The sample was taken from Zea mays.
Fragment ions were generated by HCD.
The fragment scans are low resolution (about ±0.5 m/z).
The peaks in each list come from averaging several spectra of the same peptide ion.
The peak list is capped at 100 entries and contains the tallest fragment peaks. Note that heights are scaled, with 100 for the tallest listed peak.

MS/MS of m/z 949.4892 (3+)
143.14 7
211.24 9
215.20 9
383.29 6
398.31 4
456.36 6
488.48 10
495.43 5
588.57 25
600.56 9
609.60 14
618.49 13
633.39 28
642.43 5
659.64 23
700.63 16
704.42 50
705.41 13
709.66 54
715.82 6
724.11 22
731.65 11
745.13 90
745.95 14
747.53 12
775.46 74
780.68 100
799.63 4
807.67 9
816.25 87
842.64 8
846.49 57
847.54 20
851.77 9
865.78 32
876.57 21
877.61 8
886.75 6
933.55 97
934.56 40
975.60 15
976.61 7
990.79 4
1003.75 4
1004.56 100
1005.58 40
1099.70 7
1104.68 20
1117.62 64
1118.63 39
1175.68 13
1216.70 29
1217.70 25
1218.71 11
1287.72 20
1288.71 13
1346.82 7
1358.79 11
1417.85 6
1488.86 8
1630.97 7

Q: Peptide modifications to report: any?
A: No, none to report.

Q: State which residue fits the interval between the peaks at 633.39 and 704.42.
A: Peak-to-peak difference 71.03; matches alanine (A), residue mass 71.04.

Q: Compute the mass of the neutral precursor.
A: 2845.446 Da. Working: subtract the proton mass 1.00728 from the m/z, then multiply by 3.

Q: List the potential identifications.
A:
1. ELPPRPAVEEVEAAAAVLASAAAEEEAR (prob. 0.99)

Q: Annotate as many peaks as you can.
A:
633.39	y5
704.42	y6
775.46	y7
846.49	y8
933.55	y9
1004.56	y10
1117.62	y11
1216.70	y12
1287.72	y13
1358.79	y14
715.82	y15²⁺
495.43	b9²⁺
609.60	b11²⁺
1346.82	b12
1417.85	b13
709.66	b13²⁺
1488.86	b14
745.13	b14²⁺
780.68	b15²⁺
1630.97	b16
816.25	b16²⁺
865.78	b17²⁺
1099.70	y11-H2O
842.64	b8-H2O
700.63	b13-H2O²⁺
215.20	a2
705.41	y6 isotope
847.54	y8 isotope
934.56	y9 isotope
1005.58	y10 isotope
1288.71	y13 isotope

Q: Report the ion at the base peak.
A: Peak m/z 1004.56 -> y10: the last 10 residues (ASAAAEEEAR), charge 1+.

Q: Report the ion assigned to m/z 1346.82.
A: m/z 1346.82 is due to b12, that is, the first 12 residues (ELPPRPAVEEVE), charge 1+.

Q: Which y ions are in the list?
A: y5, y6, y7, y8, y9, y10, y11, y12, y13, y14 and y15.